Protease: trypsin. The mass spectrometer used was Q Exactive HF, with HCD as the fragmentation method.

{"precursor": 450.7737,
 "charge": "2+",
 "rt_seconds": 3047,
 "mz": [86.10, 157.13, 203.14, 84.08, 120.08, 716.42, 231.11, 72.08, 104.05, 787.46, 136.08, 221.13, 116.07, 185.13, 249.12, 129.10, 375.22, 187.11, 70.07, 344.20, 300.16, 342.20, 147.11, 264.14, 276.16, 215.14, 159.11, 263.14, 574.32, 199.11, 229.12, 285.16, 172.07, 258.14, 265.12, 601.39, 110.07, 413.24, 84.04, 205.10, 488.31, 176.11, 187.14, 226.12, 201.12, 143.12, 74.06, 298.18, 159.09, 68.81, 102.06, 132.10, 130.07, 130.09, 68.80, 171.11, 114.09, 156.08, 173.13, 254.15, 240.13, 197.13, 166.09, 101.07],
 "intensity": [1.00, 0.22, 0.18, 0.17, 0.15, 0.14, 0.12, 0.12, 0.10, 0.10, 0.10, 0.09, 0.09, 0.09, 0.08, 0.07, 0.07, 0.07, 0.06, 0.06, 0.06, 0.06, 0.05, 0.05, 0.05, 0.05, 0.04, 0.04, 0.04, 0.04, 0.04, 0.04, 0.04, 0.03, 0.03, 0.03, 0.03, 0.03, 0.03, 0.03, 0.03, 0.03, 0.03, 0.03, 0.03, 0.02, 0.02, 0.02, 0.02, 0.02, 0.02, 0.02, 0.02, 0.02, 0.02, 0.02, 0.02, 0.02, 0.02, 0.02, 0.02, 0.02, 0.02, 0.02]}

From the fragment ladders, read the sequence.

Converting the precursor at m/z 450.7737 (2+) to neutral mass gives 899.533 Da.

With water plus a proton (19.018) as the starting point, the y ladder from the C-terminus reads:
y1 147.11: +128.09 = K
y2 276.16: +129.05 = E
y3 375.22: +99.06 = V
y4 488.31: +113.09 = L/I
y5 601.39: +113.08 = L/I
y6 716.42: +115.03 = D
y7 787.46: +71.04 = A
Going from the last y ion to the whole peptide (MH+): 113.08 = L/I

b series, reading in from the N-terminus, initial value a proton (1.007):
b2 185.13: +184.12 = possibly A + L/I (order not shown)
b3 300.16: +115.03 = D
b4 413.24: +113.08 = L/I

The matching sequence is LADLIVEK, which has a calculated mass of 899.533 Da. Note that the steps do not separate L from I.

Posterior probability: 99%
Labelled peaks: imm(V) = 72.08; imm(E-H2O) = 84.04; imm(K-NH3) = 84.08; imm(L/I) = 86.10; imm(E) = 102.06; y1-H2O+ = 129.10; y1-NH3+ = 130.09; y1+ = 147.11; a2+ = 157.13; b2+ = 185.13; internal-DL-CO = 201.12; internal-DL = 229.12; y2-H2O+ = 258.14; y2+ = 276.16; b3+ = 300.16; internal-DLI = 342.20; y3+ = 375.22; b4+ = 413.24; y4+ = 488.31; y5+ = 601.39; y6+ = 716.42; y7+ = 787.46